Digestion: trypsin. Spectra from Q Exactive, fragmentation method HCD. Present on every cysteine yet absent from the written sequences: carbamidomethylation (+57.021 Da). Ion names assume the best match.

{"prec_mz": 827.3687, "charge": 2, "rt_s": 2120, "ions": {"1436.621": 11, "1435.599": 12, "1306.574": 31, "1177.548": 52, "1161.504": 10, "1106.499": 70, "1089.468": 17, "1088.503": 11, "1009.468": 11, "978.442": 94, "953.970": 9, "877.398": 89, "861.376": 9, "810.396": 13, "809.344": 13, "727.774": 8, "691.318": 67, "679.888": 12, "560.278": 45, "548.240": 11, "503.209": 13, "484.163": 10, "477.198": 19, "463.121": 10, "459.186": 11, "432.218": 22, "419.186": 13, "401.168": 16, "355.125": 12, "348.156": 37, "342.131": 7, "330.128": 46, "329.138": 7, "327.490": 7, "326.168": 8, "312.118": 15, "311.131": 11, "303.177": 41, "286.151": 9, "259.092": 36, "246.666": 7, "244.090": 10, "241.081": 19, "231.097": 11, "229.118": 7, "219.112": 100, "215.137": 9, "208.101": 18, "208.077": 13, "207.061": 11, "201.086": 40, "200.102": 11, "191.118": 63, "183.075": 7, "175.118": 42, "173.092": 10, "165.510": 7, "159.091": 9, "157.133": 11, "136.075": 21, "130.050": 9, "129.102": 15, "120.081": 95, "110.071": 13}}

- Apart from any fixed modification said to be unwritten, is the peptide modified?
  No, there is none to report.

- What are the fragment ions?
  175.118 is y1 +R, 303.177 is y2 +Q, 432.218 is y3 +E, 560.278 is y4 +Q, 691.318 is y5 +M, 877.398 is y6 +W, 978.442 is y7 +T, 1106.499 is y8 +Q, 1177.548 is y9 +A, 1306.574 is y10 +E, 1435.599 is y11 +E, 219.112 is b2 +FA, 348.156 is b3 +E, 477.198 is b4 +E, 548.240 is b5 +A, 286.151 is y2-NH3, 1088.503 is y8-H2O, 1089.468 is y8-NH3, 459.186 is b4-H2O, 191.118 is a2, 173.092 is int. AE-CO, 183.075 is int. AE-H2O, 200.102 is int. AQ, 201.086 is int. AE, 231.097 is int. EE-CO, 241.081 is int. EE-H2O, 259.092 is int. EE, 312.118 is int. AEE-H2O, 330.128 is int. AEE, 401.168 is int. AEEA, 120.081 is immonium F, 159.091 is immonium W

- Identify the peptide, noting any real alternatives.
  FAEEAQTWMQEQR, firm